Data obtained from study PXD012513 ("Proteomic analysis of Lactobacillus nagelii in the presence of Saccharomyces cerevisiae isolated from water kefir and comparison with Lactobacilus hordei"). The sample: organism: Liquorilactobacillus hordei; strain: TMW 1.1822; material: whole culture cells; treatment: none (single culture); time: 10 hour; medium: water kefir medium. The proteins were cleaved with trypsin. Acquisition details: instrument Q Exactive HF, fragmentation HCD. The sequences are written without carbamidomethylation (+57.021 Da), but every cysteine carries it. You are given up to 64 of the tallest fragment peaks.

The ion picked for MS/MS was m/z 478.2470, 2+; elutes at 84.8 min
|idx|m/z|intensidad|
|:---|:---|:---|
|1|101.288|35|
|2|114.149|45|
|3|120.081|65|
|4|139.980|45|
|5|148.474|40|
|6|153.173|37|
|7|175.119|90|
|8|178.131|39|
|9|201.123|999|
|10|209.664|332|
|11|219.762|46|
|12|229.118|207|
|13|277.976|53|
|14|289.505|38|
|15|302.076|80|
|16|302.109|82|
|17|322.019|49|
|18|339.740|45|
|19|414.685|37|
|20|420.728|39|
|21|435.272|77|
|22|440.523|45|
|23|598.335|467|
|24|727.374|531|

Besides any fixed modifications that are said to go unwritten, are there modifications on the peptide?
No, nothing to report.

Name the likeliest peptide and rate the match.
{"DLEYFIR": "99%"}

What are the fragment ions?
imm(F) 120.081
y1+ 175.119
a2+ 201.123
b2+ 229.118
y6++ 420.728
y3+ 435.272
y4+ 598.335
y5+ 727.374